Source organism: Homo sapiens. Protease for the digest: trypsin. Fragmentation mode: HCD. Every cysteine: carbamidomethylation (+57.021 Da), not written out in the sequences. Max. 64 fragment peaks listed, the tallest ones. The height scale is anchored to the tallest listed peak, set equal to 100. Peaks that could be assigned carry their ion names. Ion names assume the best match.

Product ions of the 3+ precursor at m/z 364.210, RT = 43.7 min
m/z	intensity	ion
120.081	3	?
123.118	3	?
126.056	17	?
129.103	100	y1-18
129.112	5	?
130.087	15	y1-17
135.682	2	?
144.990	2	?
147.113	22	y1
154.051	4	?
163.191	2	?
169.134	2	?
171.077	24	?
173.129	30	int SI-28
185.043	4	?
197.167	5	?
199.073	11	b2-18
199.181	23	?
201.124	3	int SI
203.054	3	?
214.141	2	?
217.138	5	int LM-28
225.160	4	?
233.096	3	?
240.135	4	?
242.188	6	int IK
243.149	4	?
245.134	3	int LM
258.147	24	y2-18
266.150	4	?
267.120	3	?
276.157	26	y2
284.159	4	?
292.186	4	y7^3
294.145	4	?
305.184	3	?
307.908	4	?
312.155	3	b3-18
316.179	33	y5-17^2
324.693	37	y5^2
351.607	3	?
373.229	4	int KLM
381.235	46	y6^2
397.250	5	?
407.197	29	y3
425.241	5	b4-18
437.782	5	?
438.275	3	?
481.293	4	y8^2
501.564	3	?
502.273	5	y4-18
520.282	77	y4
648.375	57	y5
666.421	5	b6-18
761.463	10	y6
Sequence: ESIIKLMEK - very likely
Modifications: none
Elemental formula: C48H87N11O15S
Calculated mass: 1089.6104 Da
Protein match: Uteroglobin (SCGB1A1, P11684)
Neutral mass: 1089.608 Da
Order not fixed by the main ion series: none